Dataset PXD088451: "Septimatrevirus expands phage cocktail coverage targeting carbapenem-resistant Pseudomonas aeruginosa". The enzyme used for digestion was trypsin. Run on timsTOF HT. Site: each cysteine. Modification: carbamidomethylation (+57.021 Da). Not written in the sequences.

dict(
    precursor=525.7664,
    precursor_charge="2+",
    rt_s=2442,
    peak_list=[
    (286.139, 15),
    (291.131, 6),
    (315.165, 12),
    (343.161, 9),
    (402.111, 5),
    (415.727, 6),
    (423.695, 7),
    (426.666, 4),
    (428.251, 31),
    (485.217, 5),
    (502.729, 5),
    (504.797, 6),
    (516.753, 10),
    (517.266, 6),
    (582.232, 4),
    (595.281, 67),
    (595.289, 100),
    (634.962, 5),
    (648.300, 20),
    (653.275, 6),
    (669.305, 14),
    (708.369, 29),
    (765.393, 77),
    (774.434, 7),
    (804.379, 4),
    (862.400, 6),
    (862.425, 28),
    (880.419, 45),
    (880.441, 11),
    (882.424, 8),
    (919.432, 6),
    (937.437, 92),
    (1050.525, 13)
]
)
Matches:
- LGDGLYEQR 0.99
Modified residues: none | Calculated mass: 1049.5142 Da | Matched intensity: 57% | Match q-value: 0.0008 | Neutral mass: 1049.518 Da | Residues whose order the peaks leave open: Y6-R9
Matched peaks: y4 (595.281); y5 (708.369); y6 (765.393); y7 (880.419); y8 (937.437); b3 (286.139); b4 (343.161); y7-H2O (862.400); y8-H2O (919.432); a4 (315.165); precursor-H2O²⁺ (516.753); precursor (1050.525)